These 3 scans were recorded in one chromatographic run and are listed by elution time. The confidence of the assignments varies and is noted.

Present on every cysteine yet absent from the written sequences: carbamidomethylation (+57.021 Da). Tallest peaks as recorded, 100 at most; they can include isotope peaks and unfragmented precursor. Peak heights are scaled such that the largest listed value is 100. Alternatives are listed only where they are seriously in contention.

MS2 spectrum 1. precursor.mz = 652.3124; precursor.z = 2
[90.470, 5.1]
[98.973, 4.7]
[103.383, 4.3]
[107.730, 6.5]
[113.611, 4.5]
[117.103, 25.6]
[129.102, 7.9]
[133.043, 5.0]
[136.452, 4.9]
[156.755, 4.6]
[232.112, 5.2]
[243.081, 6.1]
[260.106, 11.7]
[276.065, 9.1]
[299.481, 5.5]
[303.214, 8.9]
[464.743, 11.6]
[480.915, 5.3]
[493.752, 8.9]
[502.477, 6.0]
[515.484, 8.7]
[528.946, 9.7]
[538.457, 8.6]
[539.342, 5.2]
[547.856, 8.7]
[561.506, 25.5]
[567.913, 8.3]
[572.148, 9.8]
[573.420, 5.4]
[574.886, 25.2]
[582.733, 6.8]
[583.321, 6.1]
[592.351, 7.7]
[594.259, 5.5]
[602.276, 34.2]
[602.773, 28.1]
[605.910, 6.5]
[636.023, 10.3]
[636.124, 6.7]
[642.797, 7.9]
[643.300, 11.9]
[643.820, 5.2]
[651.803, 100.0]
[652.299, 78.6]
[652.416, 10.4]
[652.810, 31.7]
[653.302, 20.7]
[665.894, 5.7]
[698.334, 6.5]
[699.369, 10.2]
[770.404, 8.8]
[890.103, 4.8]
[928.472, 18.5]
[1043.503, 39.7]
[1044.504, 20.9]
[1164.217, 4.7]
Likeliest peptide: VCDGTACHVRK with an M+1 precursor, very likely
Cleavages seen: 7 of 10 | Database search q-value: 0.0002 | Measured neutral mass: 1302.610 Da (M+1 peak)
Peak assignments: 129.102 -> y1-H2O, 133.043 -> imm(C(cam)), 232.112 -> a2, 260.106 -> b2, 303.214 -> y2, 464.743 -> y8^2+, 539.342 -> y4, 602.276 -> y10^2+, 602.773 -> y10^2+ M+1, 642.797 -> parent-H2O^2+, 643.300 -> parent-NH3^2+, 651.803 -> parent^2+, 652.299 -> parent^2+ M+1, 699.369 -> y5, 770.404 -> y6, 928.472 -> y8, 1043.503 -> y9, 1044.504 -> y9 M+1

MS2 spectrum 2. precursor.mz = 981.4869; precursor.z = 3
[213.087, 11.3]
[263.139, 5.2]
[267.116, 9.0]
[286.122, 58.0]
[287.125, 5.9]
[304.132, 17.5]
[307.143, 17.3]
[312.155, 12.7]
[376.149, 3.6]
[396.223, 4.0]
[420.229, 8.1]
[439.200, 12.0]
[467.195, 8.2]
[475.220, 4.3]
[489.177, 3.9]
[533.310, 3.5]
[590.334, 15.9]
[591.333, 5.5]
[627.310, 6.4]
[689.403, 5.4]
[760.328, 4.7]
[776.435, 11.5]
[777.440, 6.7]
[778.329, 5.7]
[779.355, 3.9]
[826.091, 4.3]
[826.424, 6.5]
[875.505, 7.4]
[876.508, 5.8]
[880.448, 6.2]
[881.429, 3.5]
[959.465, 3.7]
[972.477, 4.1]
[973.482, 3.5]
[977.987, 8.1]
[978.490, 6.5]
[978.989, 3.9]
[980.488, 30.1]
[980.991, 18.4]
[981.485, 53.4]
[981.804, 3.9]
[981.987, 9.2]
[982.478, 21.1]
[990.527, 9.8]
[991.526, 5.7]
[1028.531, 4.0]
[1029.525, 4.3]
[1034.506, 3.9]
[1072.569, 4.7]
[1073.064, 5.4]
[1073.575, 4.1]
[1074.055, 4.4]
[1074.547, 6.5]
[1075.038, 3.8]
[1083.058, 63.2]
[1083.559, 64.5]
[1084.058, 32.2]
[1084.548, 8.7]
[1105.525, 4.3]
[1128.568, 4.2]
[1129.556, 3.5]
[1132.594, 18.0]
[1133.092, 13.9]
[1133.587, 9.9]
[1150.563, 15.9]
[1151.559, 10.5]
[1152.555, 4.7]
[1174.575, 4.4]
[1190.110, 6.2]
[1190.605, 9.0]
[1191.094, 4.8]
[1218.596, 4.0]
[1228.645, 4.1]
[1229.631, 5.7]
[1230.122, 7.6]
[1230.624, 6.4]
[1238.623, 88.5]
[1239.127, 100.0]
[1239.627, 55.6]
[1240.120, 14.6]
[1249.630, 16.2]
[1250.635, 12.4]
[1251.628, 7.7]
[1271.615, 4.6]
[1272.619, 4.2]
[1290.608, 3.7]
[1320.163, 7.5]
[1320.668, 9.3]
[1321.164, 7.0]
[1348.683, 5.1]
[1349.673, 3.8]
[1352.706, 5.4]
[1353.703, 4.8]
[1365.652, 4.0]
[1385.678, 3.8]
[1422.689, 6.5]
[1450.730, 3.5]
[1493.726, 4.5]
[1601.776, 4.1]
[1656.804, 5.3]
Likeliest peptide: not identified
Measured neutral mass: 2941.439 Da

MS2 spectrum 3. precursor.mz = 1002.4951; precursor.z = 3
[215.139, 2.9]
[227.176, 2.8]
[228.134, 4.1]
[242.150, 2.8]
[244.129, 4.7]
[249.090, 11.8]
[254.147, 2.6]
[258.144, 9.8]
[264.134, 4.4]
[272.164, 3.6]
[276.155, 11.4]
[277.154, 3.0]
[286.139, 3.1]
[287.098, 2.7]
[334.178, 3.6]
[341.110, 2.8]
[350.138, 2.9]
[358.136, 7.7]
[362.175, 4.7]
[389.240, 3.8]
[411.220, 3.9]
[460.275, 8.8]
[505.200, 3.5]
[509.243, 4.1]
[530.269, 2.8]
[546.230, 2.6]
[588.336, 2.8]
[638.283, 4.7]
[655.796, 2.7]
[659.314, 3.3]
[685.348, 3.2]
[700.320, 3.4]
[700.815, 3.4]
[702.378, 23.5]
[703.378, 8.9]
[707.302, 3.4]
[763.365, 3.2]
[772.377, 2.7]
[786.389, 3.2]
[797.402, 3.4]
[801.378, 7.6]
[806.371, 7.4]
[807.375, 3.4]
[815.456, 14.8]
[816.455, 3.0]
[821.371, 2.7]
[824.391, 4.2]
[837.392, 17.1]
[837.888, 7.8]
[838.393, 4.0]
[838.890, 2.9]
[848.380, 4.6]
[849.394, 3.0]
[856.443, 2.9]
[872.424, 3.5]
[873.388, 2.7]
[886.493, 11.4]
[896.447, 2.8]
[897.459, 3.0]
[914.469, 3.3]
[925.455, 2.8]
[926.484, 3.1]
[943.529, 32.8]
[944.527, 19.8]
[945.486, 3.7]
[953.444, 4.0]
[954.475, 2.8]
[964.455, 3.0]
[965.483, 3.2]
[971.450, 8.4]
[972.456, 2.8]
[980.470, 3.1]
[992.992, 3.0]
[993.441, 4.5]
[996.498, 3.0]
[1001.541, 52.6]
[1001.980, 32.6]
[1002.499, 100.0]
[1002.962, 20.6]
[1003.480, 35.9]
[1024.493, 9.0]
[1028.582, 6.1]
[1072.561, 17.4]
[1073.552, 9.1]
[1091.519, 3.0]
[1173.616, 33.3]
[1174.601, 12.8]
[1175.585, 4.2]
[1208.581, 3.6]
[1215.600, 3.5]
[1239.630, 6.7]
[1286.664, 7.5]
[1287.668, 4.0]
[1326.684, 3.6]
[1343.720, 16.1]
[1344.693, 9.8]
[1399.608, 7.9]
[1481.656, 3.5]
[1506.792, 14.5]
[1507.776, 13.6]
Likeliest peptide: M[+15.9949]TLFESVFAGNDAVYGLTEGAINQAIEK with an M+1 precursor, near certain
Cleavages seen: 20 of 27 | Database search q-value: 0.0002 | Measured neutral mass: 3004.463 Da (M+1 peak)
Peak assignments: 215.139 -> int. TL, 228.134 -> int. IN, 242.150 -> int. GAI, 249.090 -> b2, 258.144 -> y2-H2O, 276.155 -> y2, 286.139 -> int. DAV, 287.098 -> int. GND, 334.178 -> a3, 358.136 -> int. AGND, 362.175 -> b3, 389.240 -> y3, 460.275 -> y4, 509.243 -> b4, 588.336 -> y5, 638.283 -> b5, 685.348 -> y6-NH3, 702.378 -> y6, 703.378 -> y6 M+1, 707.302 -> b6-H2O, 806.371 -> b7-H2O, 807.375 -> b7-H2O M+1, 815.456 -> y7, 816.455 -> y7 M+1, 824.391 -> b7, 886.493 -> y8, 896.447 -> y17^2+, 926.484 -> y9-NH3, 943.529 -> y9, 944.527 -> y9 M+1, 953.444 -> b8-H2O, 971.450 -> b8, 972.456 -> b8 M+1, 996.498 -> parent-NH3^3+, 1024.493 -> b9-H2O, 1072.561 -> y10, 1173.616 -> y11, 1175.585 -> y23-NH3^2+, 1239.630 -> y24-H2O^2+, 1326.684 -> y13-NH3, 1343.720 -> y13, 1399.608 -> b13, 1481.656 -> b14-NH3, 1506.792 -> y14

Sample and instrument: Digestion protease: trypsin.